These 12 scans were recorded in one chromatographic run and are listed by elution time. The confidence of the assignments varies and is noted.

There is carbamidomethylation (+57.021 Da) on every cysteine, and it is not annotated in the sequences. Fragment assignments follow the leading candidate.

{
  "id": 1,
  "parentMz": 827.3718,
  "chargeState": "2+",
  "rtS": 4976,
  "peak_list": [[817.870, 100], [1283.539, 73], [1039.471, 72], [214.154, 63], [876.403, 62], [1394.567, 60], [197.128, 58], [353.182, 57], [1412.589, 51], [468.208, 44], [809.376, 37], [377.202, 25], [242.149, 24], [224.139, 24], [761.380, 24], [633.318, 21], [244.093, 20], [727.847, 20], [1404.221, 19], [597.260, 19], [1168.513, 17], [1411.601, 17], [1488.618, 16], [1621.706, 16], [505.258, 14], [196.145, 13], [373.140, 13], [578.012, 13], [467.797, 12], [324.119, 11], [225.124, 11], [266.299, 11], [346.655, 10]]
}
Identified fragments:
- a2, 214.154
- b2-H2O, 224.139
- b2-NH3, 225.124
- b2, 242.149
- int(QD), 244.093
- b3-NH3, 353.182
- y3, 377.202
- b4-NH3, 468.208
- y4, 505.258
- b5-NH3, 597.260
- y5, 633.318
- y6, 761.380
- p-H2O++, 817.870
- y7, 876.403
- y8, 1039.471
- y9, 1168.513
- y10, 1283.539
- y11-NH3, 1394.567
- y11, 1411.601
- b12-H2O, 1488.618
First choice: QLQDEYDQQQTEK picked at isotope +1
ID confidence: 85%
Also possible: QLQ[Deamidated]DEYDQQQTEK, 5%
Either deamidation, or the instrument picked a heavier isotope.
Modified residues: none; Chemical formula: C68H105N19O29; Intensity explained: 73%; Protein: Rabenosyn-5 (RBSN, Q9H1K0); Measured neutral mass: 1652.729 Da (M+1 peak); Stretches of unproven order: Q1-L2, T11-K13

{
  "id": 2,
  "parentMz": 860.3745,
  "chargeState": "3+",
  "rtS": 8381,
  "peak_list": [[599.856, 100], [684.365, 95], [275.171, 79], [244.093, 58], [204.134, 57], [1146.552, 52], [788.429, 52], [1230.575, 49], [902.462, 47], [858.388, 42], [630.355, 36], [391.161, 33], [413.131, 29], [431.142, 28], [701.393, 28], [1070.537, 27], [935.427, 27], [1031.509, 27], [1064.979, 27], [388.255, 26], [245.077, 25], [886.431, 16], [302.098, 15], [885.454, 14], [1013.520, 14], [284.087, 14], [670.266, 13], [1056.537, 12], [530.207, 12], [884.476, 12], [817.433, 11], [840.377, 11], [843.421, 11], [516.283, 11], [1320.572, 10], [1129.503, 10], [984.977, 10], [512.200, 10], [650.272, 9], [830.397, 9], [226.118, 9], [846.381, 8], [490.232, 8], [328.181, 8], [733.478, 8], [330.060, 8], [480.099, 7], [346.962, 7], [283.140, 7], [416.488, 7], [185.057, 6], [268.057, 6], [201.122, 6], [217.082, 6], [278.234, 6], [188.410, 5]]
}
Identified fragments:
- y2, 204.134
- int(TD), 217.082
- int(NE), 244.093
- int(DE), 245.077
- y3, 275.171
- b3-H2O, 284.087
- b3, 302.098
- y4, 388.255
- b4-H2O, 413.131
- b4, 431.142
- b5-H2O, 512.200
- b5, 530.207
- y6, 630.355
- b7-H2O, 670.266
- y7-NH3, 684.365
- y7, 701.393
- y8, 788.429
- b9-H2O, 840.377
- b9, 858.388
- y9, 902.462
- y10, 1031.509
- y11-NH3, 1129.503
First choice: EGDEVGTGITDDNEDENSANQIAGK picked at isotope +1
ID confidence: 80%
Also possible: EGDEVGTGITDDN[Deamidated]EDENSANQIAGK, 10%
Either deamidation, or the instrument picked a heavier isotope.
Protein: Integrator complex subunit 14 (INTS14, Q96SY0); Measured neutral mass: 2578.102 Da (M+1 peak)

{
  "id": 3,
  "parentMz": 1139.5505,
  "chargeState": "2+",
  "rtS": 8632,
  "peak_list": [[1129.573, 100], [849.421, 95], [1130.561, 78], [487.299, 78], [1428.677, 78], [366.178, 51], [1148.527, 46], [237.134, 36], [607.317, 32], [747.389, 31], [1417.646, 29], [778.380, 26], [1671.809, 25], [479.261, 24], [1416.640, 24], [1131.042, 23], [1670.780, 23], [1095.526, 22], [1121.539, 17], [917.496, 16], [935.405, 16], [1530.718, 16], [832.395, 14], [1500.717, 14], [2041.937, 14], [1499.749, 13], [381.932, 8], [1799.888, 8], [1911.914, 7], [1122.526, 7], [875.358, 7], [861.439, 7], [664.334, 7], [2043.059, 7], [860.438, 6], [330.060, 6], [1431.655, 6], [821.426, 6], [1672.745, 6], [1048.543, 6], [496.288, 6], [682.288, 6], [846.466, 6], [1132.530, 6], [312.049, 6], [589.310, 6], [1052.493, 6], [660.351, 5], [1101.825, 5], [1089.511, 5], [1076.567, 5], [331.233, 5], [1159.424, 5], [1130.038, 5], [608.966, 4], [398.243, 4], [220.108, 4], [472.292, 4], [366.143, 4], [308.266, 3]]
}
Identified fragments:
- b2, 237.134
- y3, 331.233
- b3, 366.178
- b4, 479.261
- y5, 589.310
- b5, 607.317
- y6, 660.351
- b6, 664.334
- y7, 747.389
- b7, 778.380
- a8, 821.426
- b8-NH3, 832.395
- y8, 846.466
- b8, 849.421
- y9, 917.496
- y21++, 1089.511
- y11, 1129.573
- p-H2O++, 1130.038
- b11, 1148.527
- y14, 1428.677
- b14, 1431.655
- b15, 1530.718
- y17, 1670.780
- y19, 1911.914
First choice: VHELQGNAPSDPDAVSAEEALK picked at isotope +1
ID confidence: 90%
Also possible: n/a
Modified residues: none; Chemical formula: C96H153N27O37; Intensity explained: 57%; Protein: Elongator complex protein 1 (ELP1, O95163); Measured neutral mass: 2277.086 Da (M+1 peak); Stretches of unproven order: P9-D11, P12-D13, A20-K22

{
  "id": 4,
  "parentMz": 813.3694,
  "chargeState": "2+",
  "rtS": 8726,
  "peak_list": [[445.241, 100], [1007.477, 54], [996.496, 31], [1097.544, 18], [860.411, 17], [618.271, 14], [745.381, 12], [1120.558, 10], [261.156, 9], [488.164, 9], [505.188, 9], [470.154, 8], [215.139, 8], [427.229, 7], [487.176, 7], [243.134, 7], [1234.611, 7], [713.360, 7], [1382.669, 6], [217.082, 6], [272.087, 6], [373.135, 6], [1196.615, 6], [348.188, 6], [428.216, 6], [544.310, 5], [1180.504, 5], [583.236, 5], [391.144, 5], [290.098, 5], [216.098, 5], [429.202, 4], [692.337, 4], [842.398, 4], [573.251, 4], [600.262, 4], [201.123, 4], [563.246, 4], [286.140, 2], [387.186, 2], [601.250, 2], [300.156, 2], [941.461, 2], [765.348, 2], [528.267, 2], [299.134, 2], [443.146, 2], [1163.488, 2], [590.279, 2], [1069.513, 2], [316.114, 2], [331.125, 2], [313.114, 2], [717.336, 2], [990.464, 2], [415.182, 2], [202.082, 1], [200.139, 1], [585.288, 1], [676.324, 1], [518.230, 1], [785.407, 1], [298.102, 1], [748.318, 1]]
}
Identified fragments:
- int(SN), 202.082
- int(TN), 216.098
- int(DT), 217.082
- y2, 261.156
- b3-H2O, 272.087
- b3, 290.098
- int(PSN), 299.134
- int(DTN-H2O), 313.114
- int(DTN), 331.125
- y3, 348.188
- b4-H2O, 373.135
- b4, 391.144
- y4-H2O, 427.229
- y4-NH3, 428.216
- y4, 445.241
- b5-H2O, 487.176
- b5-NH3, 488.164
- b5, 505.188
- y5, 544.310
- a6, 590.279
- b6-H2O, 600.262
- b6-NH3, 601.250
- b6, 618.271
- y13-NH3++, 717.336
- y7, 745.381
- b7-NH3, 748.318
- b7, 765.348
- y8-H2O, 842.398
- y8, 860.411
- y9-NH3, 990.464
- y9, 1007.477
- y10, 1120.558
- b11-NH3, 1163.488
- b11, 1180.504
- y11, 1234.611
First choice: SSDTNIFDSNVPSNK picked at isotope +1
ID confidence: 90%
Also possible: n/a
Modified residues: none; Chemical formula: C67H105N19O28; Intensity explained: 70%; Protein: Zinc finger CCCH domain-containing protein 14 (ZC3H14, Q6PJT7); Measured neutral mass: 1624.724 Da (M+1 peak); Stretches of unproven order: S1-D3, S9-N10, N14-K15

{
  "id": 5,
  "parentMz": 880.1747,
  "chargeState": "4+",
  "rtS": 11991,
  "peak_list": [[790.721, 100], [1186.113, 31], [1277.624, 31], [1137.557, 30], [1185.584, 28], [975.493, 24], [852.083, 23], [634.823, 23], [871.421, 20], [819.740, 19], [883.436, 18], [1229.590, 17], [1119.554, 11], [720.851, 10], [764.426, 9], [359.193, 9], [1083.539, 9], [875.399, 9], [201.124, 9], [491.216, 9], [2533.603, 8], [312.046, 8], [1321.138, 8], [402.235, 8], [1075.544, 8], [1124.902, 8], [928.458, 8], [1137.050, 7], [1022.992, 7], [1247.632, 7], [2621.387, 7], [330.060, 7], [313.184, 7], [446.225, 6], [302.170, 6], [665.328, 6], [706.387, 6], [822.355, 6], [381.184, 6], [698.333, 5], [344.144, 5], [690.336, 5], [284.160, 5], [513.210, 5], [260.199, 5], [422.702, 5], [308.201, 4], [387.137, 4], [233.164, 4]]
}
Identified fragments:
- b2, 201.124
- b3-H2O, 284.160
- b3, 302.170
- y3, 359.193
- y4, 446.225
- y12++, 634.823
- y14++, 720.851
- y23+++, 790.721
- y24+++, 819.740
- y25+++, 852.083
- y17++, 883.436
- y9, 975.493
- y22++, 1137.050
- y22++ M+1, 1137.557
- y23++, 1185.584
- y25++, 1277.624
- y26++, 1321.138
First choice: LSTMQDSLSPSPPVSSHPLDGDGHVSLETVSPDK picked at isotope +1
ID confidence: 60%
Also possible: LSTMQ[Deamidated]DSLSPSPPVSSHPLDGDGHVSLETVSPDK, 25%
Either deamidation, or the instrument picked a heavier isotope.
Protein: Huntingtin (HTT, P42858); Measured neutral mass: 3516.670 Da (M+1 peak)

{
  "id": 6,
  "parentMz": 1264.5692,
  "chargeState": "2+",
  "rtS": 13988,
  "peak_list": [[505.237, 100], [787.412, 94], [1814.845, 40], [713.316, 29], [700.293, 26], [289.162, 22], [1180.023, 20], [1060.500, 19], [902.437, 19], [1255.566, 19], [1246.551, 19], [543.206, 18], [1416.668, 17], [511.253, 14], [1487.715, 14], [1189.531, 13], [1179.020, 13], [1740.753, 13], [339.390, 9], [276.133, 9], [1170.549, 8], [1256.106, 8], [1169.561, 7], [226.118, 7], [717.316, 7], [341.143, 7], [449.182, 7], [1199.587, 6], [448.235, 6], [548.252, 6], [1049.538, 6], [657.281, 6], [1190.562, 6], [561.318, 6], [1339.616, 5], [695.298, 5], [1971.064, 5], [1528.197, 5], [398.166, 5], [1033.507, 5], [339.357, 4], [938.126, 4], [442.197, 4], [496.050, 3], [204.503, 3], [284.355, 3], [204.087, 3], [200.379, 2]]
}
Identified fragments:
- int(PQ), 226.118
- int(PQD), 341.143
- int(GPQD), 398.166
- y3, 448.235
- b5, 511.253
- int(PQDSD), 543.206
- y4, 561.318
- b7-H2O, 695.298
- b7, 713.316
- y6, 787.412
- y7, 902.437
- y9, 1060.500
- y21++, 1179.020
- y10, 1189.531
- p-NH3++, 1255.566
- y12, 1416.668
- y13, 1487.715
- b17, 1740.753
- y16, 1814.845
First choice: LGPQDSDPTEANLESADPELCIR picked at isotope +1
ID confidence: 90%
Also possible: n/a
Modified residues: only the fixed ones; Chemical formula: C104H167N29O42S; Intensity explained: 53%; Protein: Inverted formin-2 (INF2, Q27J81); Measured neutral mass: 2527.124 Da (M+1 peak); Stretches of unproven order: L1-G2, P3-D5, S6-D7, P8-E10, N12-L13, S15-A16, P18-E19, C21-R23

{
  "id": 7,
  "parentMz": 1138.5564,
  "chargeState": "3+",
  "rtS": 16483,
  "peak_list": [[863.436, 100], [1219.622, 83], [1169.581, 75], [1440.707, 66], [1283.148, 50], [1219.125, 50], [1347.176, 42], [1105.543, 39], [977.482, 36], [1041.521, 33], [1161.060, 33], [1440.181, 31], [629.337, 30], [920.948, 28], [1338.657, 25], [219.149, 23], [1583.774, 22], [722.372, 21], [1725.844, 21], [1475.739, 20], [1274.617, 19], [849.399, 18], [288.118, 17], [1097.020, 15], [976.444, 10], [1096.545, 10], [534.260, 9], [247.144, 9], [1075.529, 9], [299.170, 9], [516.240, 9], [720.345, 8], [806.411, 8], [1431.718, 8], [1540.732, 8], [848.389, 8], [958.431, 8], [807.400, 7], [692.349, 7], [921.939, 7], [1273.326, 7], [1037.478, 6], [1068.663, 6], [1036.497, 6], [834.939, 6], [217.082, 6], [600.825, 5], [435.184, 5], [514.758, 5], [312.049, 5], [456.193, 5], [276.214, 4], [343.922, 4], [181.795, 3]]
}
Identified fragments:
- int(SE), 217.082
- a2, 219.149
- b2, 247.144
- int(SEA), 288.118
- b5-H2O, 516.240
- b5, 534.260
- y10++, 600.825
- y11++, 629.337
- b6, 720.345
- y13++, 722.372
- y15++, 806.411
- y16++, 834.939
- b7, 848.389
- b7 M+1, 849.399
- y17++, 863.436
- y18++, 920.948
- b8-H2O, 958.431
- b8, 976.444
- y19++, 977.482
- y20++, 1041.521
- b9, 1075.529
- y21-H2O++, 1096.545
- y21-NH3++, 1097.020
- y21++, 1105.543
- y22-NH3++, 1161.060
- y22++, 1169.581
- y23++, 1219.125
- y23++ M+1, 1219.622
- y24-NH3++, 1274.617
- y24++, 1283.148
- y25-NH3++, 1338.657
- y25++, 1347.176
- y26-NH3++, 1431.718
- y27++, 1475.739
- y29++, 1583.774
- y17, 1725.844
First choice: FVSEAWQQVQQQLDGGPAGEGGPRPVQYVER picked at isotope +1
ID confidence: 90%
Also possible: n/a
Modified residues: none; Chemical formula: C150H226N44O48; Intensity explained: 83%; Protein: MAPK regulated corepressor interacting protein 2 (MCRIP2, Q9BUT9); Measured neutral mass: 3412.647 Da (M+1 peak); Stretches of unproven order: F1-V2, S3-E4, P17-A18, G19-E20, G22-R31

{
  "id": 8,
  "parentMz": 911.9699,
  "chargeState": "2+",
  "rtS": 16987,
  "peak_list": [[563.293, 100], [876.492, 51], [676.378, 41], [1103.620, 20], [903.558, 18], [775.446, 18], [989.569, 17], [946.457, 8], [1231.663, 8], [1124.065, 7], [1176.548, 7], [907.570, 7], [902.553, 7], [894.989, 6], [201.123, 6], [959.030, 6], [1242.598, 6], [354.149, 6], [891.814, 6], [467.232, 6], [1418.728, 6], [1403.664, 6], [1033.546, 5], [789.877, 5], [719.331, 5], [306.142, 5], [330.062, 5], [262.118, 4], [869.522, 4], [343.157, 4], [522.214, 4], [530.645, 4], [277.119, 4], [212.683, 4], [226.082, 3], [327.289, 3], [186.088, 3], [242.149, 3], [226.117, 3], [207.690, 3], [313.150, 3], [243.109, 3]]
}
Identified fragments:
- b2, 201.123
- int(NQ), 243.109
- int(FE), 277.119
- y5, 563.293
- y6, 676.378
- b6, 719.331
- y7, 775.446
- y8, 876.492
- b8, 946.457
- y9, 989.569
- y10, 1103.620
- y11, 1231.663
First choice: SLFENQNITVIPSGFR picked at isotope +1
ID confidence: 75%
Also possible: SLFEN[Deamidated]QNITVIPSGFR, 10%
Either deamidation, or the instrument picked a heavier isotope.
Protein: Lethal(3)malignant brain tumor-like protein 3 (L3MBTL3, Q96JM7); Measured neutral mass: 1821.925 Da (M+1 peak)

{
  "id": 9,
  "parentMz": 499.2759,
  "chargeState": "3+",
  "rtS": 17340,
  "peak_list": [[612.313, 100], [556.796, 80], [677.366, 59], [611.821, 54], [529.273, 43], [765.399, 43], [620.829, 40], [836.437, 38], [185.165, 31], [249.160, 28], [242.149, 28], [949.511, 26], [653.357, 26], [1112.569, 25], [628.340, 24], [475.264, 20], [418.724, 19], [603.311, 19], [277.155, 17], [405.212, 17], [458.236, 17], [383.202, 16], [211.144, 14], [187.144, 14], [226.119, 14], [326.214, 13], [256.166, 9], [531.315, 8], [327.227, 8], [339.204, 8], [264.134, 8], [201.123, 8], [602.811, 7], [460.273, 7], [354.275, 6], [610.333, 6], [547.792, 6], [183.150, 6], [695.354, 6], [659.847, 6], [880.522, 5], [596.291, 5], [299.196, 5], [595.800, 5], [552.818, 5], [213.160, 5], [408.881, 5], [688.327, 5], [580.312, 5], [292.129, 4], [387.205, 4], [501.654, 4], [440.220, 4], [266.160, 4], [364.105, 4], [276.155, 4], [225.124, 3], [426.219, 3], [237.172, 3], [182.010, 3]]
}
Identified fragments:
- int(IQ), 242.149
- int(YL-CO), 249.160
- b2, 256.166
- int(QY-CO), 264.134
- y2-H2O, 266.160
- int(YL), 277.155
- int(QY), 292.129
- y7++, 383.202
- int(IQY), 405.212
- y8++, 418.724
- b7-NH3++, 426.219
- y4-H2O, 440.220
- y4, 458.236
- y9++, 475.264
- y5, 529.273
- y10-H2O++, 547.792
- y10++, 556.796
- y6-H2O, 610.333
- y11-H2O++, 611.821
- y11-NH3++, 612.313
- y11++, 620.829
- y6, 628.340
- y12++, 677.366
- y7, 765.399
- y8, 836.437
- y9, 949.511
First choice: [Carbamyl]-VIQYLAHVASSHK
ID confidence: 99%
Also possible: n/a
Modified residues: carbamylation on the N-terminus; Chemical formula: C67H106N20O19; Precursor error: +7.7 ppm; Intensity explained: 71%; Protein: Myosin-10 (MYH10, P35580); Measured neutral mass: 1494.806 Da; Stretches of unproven order: S10-K13

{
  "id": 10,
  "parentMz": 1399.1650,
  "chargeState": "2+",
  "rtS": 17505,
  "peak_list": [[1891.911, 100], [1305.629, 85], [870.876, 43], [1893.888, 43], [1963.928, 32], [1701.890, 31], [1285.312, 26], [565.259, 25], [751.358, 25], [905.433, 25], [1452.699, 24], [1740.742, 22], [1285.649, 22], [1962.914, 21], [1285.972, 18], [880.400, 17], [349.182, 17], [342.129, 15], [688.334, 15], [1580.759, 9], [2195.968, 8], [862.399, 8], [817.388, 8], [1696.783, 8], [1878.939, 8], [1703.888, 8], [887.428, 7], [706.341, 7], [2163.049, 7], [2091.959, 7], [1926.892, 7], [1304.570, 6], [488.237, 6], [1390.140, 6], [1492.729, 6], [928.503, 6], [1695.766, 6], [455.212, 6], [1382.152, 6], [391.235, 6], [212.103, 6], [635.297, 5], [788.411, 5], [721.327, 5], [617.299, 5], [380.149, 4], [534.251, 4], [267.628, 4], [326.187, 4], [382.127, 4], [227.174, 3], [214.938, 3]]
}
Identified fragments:
- y3, 349.182
- b5, 488.237
- y5, 565.259
- b6-H2O, 617.299
- b6, 635.297
- b7-H2O, 688.334
- b7, 706.341
- y7, 751.358
- y8-H2O, 862.399
- y8, 880.400
- b9-H2O, 887.428
- b9, 905.433
- y13, 1305.629
- p-NH3++, 1390.140
- y14, 1452.699
- y15, 1580.759
- y16, 1695.766
- y16 M+1, 1696.783
- y18, 1891.911
- y19, 1962.914
- y19 M+1, 1963.928
First choice: TSGELFAQAPVDQFPGTAVESVTDSSR picked at isotope +1
ID confidence: 90%
Also possible: n/a
Modified residues: none; Chemical formula: C120H186N32O45; Intensity explained: 56%; Protein: Adaptin ear-binding coat-associated protein 2 (NECAP2, Q9NVZ3); Measured neutral mass: 2796.315 Da (M+1 peak); Stretches of unproven order: T1-L5, P10-V11, P15-V19, S21-V22, T23-D24, S25-R27

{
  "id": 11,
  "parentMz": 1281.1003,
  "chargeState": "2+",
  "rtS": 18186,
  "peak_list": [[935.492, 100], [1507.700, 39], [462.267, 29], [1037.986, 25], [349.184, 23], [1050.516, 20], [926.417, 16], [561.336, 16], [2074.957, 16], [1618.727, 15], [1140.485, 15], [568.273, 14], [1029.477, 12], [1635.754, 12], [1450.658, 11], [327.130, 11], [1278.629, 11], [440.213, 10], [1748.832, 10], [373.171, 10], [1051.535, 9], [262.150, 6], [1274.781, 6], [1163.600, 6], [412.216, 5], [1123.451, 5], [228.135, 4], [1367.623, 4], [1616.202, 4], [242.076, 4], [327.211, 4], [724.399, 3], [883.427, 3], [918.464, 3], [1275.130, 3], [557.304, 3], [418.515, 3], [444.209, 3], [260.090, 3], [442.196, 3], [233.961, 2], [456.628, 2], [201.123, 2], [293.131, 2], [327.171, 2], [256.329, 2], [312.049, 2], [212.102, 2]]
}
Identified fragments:
- int(LS), 201.123
- int(NP), 212.102
- int(LN), 228.135
- b2-H2O, 242.076
- b2, 260.090
- y2, 262.150
- int(NPD), 327.130
- y3, 349.184
- b3, 373.171
- int(DLNP), 440.213
- y4, 462.267
- y5, 561.336
- int(PDNLQ), 568.273
- y6, 724.399
- y8-NH3, 918.464
- b8, 926.417
- y8, 935.492
- y19-NH3++, 1029.477
- y19++, 1037.986
- y9, 1050.516
- y10, 1163.600
- y11, 1278.629
- y13, 1450.658
- y14, 1507.700
- y15-NH3, 1618.727
- y15, 1635.754
- y16, 1748.832
- y19, 2074.957
First choice: [Carbamyl]-TDLNPDNLQGGDDLDPNYVLSSR
ID confidence: 99%
Also possible: n/a
Modified residues: carbamylation on the N-terminus; Chemical formula: C106H165N31O43; Precursor error: +7.1 ppm; Intensity explained: 84%; Protein: Creatine kinase B-type (CKB, P12277); Measured neutral mass: 2560.186 Da; Stretches of unproven order: T1-D2, P5-N7, G11-D12, P16-N17, S22-R23

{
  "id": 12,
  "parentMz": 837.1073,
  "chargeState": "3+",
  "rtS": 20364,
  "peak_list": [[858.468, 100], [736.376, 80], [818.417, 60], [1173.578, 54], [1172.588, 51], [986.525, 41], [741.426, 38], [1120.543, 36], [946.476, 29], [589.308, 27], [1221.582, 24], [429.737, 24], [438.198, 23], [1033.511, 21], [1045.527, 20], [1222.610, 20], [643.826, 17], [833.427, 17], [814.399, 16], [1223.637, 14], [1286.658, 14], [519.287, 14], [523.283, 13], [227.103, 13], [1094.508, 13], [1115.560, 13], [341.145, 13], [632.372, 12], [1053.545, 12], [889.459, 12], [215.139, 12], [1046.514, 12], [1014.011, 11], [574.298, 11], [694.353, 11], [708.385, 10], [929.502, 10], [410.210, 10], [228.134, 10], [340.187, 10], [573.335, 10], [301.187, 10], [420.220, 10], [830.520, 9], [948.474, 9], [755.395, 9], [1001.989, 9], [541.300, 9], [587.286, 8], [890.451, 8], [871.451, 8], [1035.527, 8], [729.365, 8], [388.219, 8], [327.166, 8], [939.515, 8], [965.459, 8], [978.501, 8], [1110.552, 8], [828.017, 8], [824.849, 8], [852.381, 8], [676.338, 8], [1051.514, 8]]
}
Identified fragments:
- a2, 215.139
- int(GIG), 228.134
- int(PEI), 340.187
- y4, 420.220
- y8++, 429.737
- y5, 519.287
- b5-H2O, 523.283
- b5, 541.300
- y6, 632.372
- y8, 858.468
- y9, 929.502
- b9, 939.515
- y10, 986.525
- y11, 1115.560
- y12, 1172.588
First choice: EIINAIDGIGGLGIGEGAPEIVTGSR picked at isotope +1
ID confidence: 90%
Also possible: n/a
Modified residues: none; Chemical formula: C108H182N30O38; Intensity explained: 29%; Protein: Dynein axonemal assembly factor 10 (DNAAF10, Q96MX6); Measured neutral mass: 2508.300 Da (M+1 peak); Stretches of unproven order: E1-A5, I6-I9, G10-I14, P19-E20, T23-R26

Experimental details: Sample organism: Homo sapiens. Digestion protease: trypsin. Peptide fragmentation: HCD.